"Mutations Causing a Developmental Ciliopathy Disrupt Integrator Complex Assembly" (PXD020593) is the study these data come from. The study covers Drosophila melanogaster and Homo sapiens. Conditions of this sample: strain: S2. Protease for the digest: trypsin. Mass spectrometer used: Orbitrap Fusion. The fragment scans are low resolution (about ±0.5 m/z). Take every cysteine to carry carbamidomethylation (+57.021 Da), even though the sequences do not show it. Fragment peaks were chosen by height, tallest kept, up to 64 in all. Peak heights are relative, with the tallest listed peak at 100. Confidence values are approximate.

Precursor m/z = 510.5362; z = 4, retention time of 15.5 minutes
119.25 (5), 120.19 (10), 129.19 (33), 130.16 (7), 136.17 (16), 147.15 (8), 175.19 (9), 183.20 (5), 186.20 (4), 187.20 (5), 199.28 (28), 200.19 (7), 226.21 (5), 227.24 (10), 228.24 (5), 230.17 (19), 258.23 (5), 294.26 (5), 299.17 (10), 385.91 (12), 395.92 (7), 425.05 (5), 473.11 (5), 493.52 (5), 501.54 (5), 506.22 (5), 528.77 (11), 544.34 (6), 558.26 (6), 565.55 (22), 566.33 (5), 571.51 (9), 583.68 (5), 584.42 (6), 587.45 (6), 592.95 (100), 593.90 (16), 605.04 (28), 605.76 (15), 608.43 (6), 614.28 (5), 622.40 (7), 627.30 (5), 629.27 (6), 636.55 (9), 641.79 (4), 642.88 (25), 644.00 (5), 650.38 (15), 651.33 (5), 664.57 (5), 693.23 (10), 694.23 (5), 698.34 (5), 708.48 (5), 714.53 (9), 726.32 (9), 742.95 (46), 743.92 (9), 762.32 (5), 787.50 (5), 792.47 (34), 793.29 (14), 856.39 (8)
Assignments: 175.19 is y1; 614.28 is y5; 385.91 is y6++; 544.34 is y9++; 592.95 is y10++; 650.38 is y11++; 714.53 is y12++; 742.95 is y13++; 792.47 is y14++; 528.77 is y14+++; 571.51 is y15+++; 605.04 is y16+++; 642.88 is y17+++; 227.24 is b2; 199.28 is a2
Call: ILTQVGKDPTTDRPTQLR
Posterior probability: 99%
Not ruled out: n/a
Elemental formula: C87H151N27O29
Monoisotopic mass: 2038.1171 Da
Explained intensity: 47%
Protein: Another transcription unit protein (Atu, Q94546)
Position in protein: 542-559
Species: Drosophila melanogaster
Precursor neutral mass: 2038.116 Da